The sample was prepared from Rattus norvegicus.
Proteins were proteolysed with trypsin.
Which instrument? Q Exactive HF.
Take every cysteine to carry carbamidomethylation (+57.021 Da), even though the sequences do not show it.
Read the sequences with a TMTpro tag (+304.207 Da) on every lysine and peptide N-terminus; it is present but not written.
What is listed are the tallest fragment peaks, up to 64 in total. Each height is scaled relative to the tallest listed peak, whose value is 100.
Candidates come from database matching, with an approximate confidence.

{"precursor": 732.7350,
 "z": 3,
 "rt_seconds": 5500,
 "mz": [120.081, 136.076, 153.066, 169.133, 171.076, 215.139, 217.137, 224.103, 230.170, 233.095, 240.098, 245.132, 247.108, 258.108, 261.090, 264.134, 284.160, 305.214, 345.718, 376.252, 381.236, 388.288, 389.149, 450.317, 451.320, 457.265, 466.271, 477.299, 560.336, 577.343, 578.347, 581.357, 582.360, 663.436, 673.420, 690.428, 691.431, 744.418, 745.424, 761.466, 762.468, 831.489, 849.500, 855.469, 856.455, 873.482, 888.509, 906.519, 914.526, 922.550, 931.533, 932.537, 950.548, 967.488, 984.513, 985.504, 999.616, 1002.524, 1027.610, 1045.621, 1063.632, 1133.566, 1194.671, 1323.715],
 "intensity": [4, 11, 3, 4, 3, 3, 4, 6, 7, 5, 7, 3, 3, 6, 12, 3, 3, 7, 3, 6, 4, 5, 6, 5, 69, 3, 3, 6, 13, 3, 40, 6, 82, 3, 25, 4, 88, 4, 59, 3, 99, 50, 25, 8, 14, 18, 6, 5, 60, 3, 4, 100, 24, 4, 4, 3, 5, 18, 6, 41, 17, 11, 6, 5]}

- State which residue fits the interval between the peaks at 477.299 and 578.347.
  A gap of 101.048 fits threonine (T), residue mass 101.048.

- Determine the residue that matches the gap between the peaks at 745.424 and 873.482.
  The separation is 128.058, consistent with glutamine (Q) at residue mass 128.059.

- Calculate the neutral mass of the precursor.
  Subtract 1.00728 from the m/z and multiply the result by 3: 2195.183 Da.

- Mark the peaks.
  451.320 (y1 +K); 582.360 (y2 +M); 745.424 (y3 +Y); 873.482 (y4 +Q); 1002.524 (y5 +E); 1133.566 (y6 +M); 376.252 (b1 +A); 477.299 (b2 +T); 578.347 (b3 +T); 691.431 (b4 +L); 762.468 (b5 +A); 849.500 (b6 +S); 950.548 (b7 +T); 1063.632 (b8 +L); 1194.671 (b9 +M); 1323.715 (b10 +E); 855.469 (y4-H2O); 856.455 (y4-NH3); 984.513 (y5-H2O); 985.504 (y5-NH3); 560.336 (b3-H2O); 673.420 (b4-H2O); 831.489 (b6-H2O); 932.537 (b7-H2O); 1045.621 (b8-H2O); 663.436 (a4); 922.550 (a7); 215.139 (internal-TL); 217.137 (internal-LM-CO); 233.095 (internal-ME-CO); 240.098 (internal-EQ-H2O); 245.132 (internal-LM); 258.108 (internal-EQ); 261.090 (internal-ME); 389.149 (internal-MEQ); 136.076 (Imm-Y); 305.214 (cleaved tag)

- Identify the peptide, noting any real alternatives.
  {"ATTLASTLMEQYMK": 0.99}

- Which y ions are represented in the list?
  y1, y2, y3, y4, y5 and y6.

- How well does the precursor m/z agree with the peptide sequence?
  The calculated m/z comes out at 732.7348, for an error of +0.2 ppm.

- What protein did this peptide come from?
  Ras GTPase-activating protein 1 (Rasa1, P50904), residues 781 to 794.